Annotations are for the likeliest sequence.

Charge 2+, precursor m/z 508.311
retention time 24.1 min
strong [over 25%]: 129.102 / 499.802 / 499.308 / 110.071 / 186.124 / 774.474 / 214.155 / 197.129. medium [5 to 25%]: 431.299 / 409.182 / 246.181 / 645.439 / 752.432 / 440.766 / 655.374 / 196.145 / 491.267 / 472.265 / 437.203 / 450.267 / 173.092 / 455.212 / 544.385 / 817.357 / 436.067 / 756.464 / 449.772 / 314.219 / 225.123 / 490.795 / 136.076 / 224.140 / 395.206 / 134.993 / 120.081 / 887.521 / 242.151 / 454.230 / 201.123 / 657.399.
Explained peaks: {"y2 +KV": 246.181, "y4 +GK": 431.299, "y5 +I": 544.385, "y7 +ET": 774.474, "b2 +QI": 242.151, "b8 2+": 449.772, "y7-H2O": 756.464, "b2-H2O": 224.140, "b2-NH3": 225.123, "b4-H2O": 454.230, "b4-NH3": 455.212, "b7-H2O": 752.432, "b8-H2O 2+": 440.766, "a2": 214.155, "precursor-H2O 2+": 499.308, "precursor-NH3 2+": 499.802, "GK internal": 186.124, "GKK internal": 314.219}
Proposed sequence: QIETIGKKV
Estimated confidence: almost certain, 99%
Other contenders: none found
Modifications: none | Elemental formula: C45H82N12O14 | Monoisotopic mass: 1014.6073 Da | Cleavages seen: 5 of 8 | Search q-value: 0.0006 | Taxon: Homo sapiens | Measured neutral mass: 1014.607 Da | Order not fixed by the main ion series: Q1-I2, E3-T4, G6-K7

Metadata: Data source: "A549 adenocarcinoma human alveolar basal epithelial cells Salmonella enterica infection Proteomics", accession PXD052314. Species listed for the study: Escherichia coli and Homo sapiens. The sample: strain: A549; material: cells. Peptides analyzed as is, no protease digest. The instrument in this experiment was Orbitrap Exploris 480; ions were fragmented by HCD.